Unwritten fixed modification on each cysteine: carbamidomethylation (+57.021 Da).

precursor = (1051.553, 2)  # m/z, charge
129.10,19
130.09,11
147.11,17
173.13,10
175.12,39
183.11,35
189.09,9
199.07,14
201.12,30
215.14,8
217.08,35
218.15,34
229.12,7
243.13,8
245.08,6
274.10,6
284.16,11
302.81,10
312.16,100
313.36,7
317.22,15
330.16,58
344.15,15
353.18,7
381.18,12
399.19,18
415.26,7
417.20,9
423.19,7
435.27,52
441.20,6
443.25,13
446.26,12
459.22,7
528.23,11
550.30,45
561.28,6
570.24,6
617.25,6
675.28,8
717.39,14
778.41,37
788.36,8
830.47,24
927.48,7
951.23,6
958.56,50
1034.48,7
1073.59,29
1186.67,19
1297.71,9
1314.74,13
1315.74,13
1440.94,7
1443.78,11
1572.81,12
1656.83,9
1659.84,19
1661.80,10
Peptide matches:
#1 ISELSEEQIDKLRDEVAK [99%]
Modified residues: none; Elemental formula: C89H152N24O34; Theoretical neutral mass: 2101.0903 Da; Share of listed intensity explained: 70%; Bond coverage: 16 of 17; From protein: Small ribosomal subunit protein uS13 (rpsM, B4F1K6); Position in protein: 45-62; Species: Proteus mirabilis; Observed mass: 2101.091 Da; Order taken from the database: I1-S2
Annotated peaks:
129.10 → y1-H2O
130.09 → y1-NH3
147.11 → y1
173.13 → a2
183.11 → b2-H2O
189.09 → int SE-CO
199.07 → int SE-H2O
201.12 → b2
215.14 → int EL-CO
217.08 → int SE
218.15 → y2
229.12 → int ID
243.13 → int EL
312.16 → b3-H2O
317.22 → y3
330.16 → b3
344.15 → int DEV
417.20 → int SELS
443.25 → b4
446.26 → y4
561.28 → y5
717.39 → y6
778.41 → y13-NH3 2+
788.36 → b7
830.47 → y7
958.56 → y8
1073.59 → y9
1186.67 → y10
1297.71 → y11-NH3
1314.74 → y11
1315.74 → y11 13C
1443.78 → y12
1572.81 → y13
1656.83 → b14
1659.84 → y14

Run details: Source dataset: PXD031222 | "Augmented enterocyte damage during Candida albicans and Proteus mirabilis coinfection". The study's record names Candida albicans and Proteus mirabilis HI4320. Experimental condition: strain: HI4320; medium: KBM cell culture medium; treatment: none (unconditioned medium); time: 5 h. Digestion: trypsin. The instrument in this experiment was Q Exactive HF.